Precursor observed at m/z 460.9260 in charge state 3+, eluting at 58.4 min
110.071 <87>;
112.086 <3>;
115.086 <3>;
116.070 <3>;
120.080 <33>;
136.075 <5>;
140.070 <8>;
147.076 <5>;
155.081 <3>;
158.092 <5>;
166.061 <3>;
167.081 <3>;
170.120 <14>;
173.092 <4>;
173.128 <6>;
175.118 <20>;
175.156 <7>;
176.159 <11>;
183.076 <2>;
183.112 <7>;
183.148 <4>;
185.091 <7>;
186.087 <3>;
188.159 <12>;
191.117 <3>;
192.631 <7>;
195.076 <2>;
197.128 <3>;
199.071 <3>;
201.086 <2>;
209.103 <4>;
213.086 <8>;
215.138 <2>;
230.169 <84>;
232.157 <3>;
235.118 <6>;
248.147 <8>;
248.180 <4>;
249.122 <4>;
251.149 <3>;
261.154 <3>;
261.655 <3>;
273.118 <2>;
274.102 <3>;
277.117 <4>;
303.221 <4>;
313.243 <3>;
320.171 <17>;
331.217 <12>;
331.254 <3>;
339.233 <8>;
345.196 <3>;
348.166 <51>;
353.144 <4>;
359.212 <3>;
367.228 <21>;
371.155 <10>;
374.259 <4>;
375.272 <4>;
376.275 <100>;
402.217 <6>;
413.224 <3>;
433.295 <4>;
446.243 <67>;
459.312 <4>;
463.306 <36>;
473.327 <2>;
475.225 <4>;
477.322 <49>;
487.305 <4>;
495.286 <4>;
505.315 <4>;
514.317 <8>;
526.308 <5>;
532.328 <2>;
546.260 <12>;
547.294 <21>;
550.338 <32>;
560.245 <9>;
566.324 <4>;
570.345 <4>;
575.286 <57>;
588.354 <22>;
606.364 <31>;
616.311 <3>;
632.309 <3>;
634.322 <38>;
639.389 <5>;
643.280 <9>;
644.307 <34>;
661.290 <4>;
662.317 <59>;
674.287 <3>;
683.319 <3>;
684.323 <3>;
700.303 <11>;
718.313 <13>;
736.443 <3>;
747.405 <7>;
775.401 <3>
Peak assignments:
tag ion	230.169
a1	303.221
b1	331.217
y1	376.275
b2	446.243
y2-H2O	459.312
y2	477.322
a3	547.294
b3	575.286
y3-H2O	588.354
y3	606.364
a4	634.322
b4-H2O	644.307
b4	662.317
a5	747.405
b5	775.401
Best candidate: (+229.16)-TDESIETK(+229.16) (firm, 99%)
Mods: a TMT 6/10/11-plex tag on the N-terminus and a TMT 6/10/11-plex tag on K8; Chemical formula: C53[13C]8H103N11[15N]2O22; Theoretical neutral mass: 1379.7550 Da; Error: +0.9 ppm; Bond coverage: 7 of 7; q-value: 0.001; Taxon: Homo sapiens

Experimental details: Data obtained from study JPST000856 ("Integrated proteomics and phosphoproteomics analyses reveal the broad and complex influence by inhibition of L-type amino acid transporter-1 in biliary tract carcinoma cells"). The sample was obtained from Homo sapiens. Sample details: strain: KKU-213; material: biliary tract cancer cells; extract: whole proteome. Digestion: trypsin. Note that the instrument was Q Exactive.